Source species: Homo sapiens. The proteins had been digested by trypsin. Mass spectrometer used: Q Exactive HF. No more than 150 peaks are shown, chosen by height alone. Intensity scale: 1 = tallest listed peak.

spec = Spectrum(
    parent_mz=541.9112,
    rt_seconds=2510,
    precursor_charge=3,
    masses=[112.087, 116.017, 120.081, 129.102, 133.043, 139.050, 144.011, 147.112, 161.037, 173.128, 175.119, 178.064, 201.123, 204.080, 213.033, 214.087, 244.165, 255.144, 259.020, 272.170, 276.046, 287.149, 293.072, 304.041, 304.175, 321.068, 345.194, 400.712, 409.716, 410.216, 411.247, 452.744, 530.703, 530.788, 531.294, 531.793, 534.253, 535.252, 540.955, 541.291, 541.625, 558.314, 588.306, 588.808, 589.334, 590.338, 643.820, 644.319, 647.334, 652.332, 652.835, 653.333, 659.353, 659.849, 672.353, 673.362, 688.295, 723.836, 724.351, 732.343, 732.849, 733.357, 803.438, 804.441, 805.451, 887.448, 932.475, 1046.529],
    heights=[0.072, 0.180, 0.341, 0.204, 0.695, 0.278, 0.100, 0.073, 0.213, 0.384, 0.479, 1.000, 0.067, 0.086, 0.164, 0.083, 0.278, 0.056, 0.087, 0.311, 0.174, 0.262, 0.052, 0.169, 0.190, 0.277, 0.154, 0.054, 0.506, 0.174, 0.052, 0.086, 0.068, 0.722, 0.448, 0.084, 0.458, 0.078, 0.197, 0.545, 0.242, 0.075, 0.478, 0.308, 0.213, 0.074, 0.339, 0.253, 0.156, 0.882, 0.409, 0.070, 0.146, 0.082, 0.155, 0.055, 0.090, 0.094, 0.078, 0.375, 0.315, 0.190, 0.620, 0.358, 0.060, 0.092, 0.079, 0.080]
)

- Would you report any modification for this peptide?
  Yes, this peptide carries carbamidomethylation on C1 and carbamidomethylation on C2.

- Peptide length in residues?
  13 amino acid residues.

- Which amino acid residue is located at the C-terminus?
  Arginine, symbol R.

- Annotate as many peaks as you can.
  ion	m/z
y1 +R	175.12
y4 +PMM	534.25
y5 +L	647.33
y6 +R	803.44
y7++ +T	452.74
y9++ +GV	530.79
y10++ +D	588.31
y11++ +Q	652.33
y12++ +C(+57.02)	732.34
b2 +C(+57.02)C(+57.02)	321.07
y7-NH3	887.45
y11-NH3++	643.82
y12-NH3++	723.84
a1	133.04
a2	293.07
int VT-CO	173.13
int VT	201.12
immonium R-NH3	112.09
y9++ isotope	531.29
y9++ 2nd isotope	531.79
y4 isotope	535.25
y10++ isotope	588.81
y11-NH3++ isotope	644.32
y11++ isotope	652.84
y11++ 2nd isotope	653.33
y12++ isotope	732.85
y12++ 2nd isotope	733.36
y6 isotope	804.44
y6 2nd isotope	805.45

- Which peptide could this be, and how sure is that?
  - C(+57.02)C(+57.02)QDGVTRLPMMR (99%)

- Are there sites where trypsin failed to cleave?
  Cleavage did not occur after R8; the total is 1.